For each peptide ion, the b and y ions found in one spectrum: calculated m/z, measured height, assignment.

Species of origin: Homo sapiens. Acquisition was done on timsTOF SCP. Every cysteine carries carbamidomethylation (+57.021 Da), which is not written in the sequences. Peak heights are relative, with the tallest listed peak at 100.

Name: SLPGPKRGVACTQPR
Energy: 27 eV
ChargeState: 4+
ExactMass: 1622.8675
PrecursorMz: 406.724
productMz: [272.172,400.230,501.278,661.309,663.857,732.346]
intensity: [81,100,45,51,81,30]
assignment: ["y2","y3","y4","y5","y12++","y6"]

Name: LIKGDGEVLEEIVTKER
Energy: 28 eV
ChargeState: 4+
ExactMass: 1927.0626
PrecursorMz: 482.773
productMz: [412.292,432.257,437.753,527.319,533.304,558.817,584.340,632.373,713.383,745.457,874.499,877.483,1003.542]
intensity: [41,54,60,64,100,85,69,39,77,87,23,36,66]
assignment: ["b4","y3","y7++","b5","y4","y9++","b6","y5","b7","y6","y7","b16++","y8"]

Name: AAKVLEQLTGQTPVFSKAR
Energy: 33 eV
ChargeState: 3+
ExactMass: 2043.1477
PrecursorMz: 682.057
productMz: [246.156,271.176,304.679,370.245,370.719,374.251,402.740,427.261,453.264,461.283,477.785,483.329,506.295,517.293,545.804,570.325,596.328,608.352,612.372,620.848,652.870,669.375,707.420,716.899,740.430,781.420,804.473,837.962,853.514,887.497,905.520,935.525,951.544,954.562,1011.583,1033.579,1090.600,1139.642]
intensity: [16,20,15,49,24,12,100,21,23,13,14,26,12,14,11,20,10,28,15,32,24,7,18,20,14,22,40,10,34,32,9,6,18,12,5,5,6,5]
assignment: ["y2","b3","y5++","b4","b7++","y3","y7++","b8++","y8++","y4","b9++","b5","b10++","y9++","y10++","b11++","y11++","y5","b6","b12++","y12++","b13++","y6","y13++","b7","y14++","y7","y15++","b8","y16++","y8","b18++","y17++","b9","b10","y9","y10","b11"]

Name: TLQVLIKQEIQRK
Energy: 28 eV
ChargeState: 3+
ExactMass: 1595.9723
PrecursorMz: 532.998
productMz: [215.139,343.198,401.233,431.272,442.266,465.280,521.822,544.357,555.350,578.364,627.898,668.434,691.928,801.458,929.553,1042.637,1254.789]
intensity: [46,43,60,58,28,54,54,78,7,44,10,9,100,46,36,46,28]
assignment: ["b2","b3","y6++","y3","b4","y7++","y8++","y4","b5","y9++","y10++","b6","y11++","y6","y7","y8","y10"]

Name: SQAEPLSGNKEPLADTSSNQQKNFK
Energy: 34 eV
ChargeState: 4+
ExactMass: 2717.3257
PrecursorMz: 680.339
productMz: [216.098,287.135,294.181,408.224,416.178,453.743,497.259,513.230,536.319,540.775,571.278,591.299,648.813,664.378,676.346,684.331,769.378,789.400,792.436,853.921,906.479,993.511,1047.016,1141.548,1152.085,1296.618]
intensity: [41,73,75,83,93,56,54,38,70,38,55,56,22,24,41,100,20,77,59,10,55,49,71,34,37,36]
assignment: ["b2","b3","y2","y3","b4","y7++","y8++","b5","y4","y9++","b11++","y10++","y11++","y5","b13++","y12++","b15++","y14++","y6","y15++","y7","y8","y19++","b11","y21++","y11"]